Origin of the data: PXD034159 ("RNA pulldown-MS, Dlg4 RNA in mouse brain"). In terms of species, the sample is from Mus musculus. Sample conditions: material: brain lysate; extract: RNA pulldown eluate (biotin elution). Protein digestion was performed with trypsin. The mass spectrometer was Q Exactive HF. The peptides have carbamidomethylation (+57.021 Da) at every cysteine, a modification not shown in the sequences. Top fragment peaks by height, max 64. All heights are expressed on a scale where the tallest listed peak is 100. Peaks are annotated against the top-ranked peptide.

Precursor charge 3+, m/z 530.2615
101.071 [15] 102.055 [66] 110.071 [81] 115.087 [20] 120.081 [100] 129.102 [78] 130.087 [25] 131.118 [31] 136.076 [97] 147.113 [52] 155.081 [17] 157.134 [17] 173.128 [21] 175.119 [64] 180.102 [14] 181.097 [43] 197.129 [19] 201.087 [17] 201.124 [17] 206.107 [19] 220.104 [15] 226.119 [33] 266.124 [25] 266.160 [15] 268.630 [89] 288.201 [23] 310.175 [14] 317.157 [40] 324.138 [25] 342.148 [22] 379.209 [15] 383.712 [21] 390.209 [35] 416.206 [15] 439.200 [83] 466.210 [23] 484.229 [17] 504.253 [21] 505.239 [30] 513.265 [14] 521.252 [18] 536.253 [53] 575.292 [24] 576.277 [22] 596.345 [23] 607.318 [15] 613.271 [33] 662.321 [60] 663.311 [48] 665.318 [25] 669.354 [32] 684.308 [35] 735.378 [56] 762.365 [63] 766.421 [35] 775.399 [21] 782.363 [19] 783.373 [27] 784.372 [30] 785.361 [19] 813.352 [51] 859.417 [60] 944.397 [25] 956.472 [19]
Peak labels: y1 = 147.11, y2 = 310.18, y5 = 665.32, y6 = 762.37, y7 = 859.42, y8 = 956.47, b3 = 342.15, b4 = 439.20, b5 = 536.25, y1-H2O = 129.10, y1-NH3 = 130.09, b2-CH4SO = 181.10, b3-H2O = 324.14, imm E = 102.06, imm Y = 136.08
Best candidate: M(ox)PPPPPPPPPEEYK [99%]
Formula: C75H109N15O21S
Precursor error: -1.0 ppm
Explained intensity: 33%
Backbone bonds with an ion: 9 of 13
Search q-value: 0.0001
Species: Mus musculus
Measured neutral mass: 1587.763 Da
Order taken from the database: M1-P3, P10-E12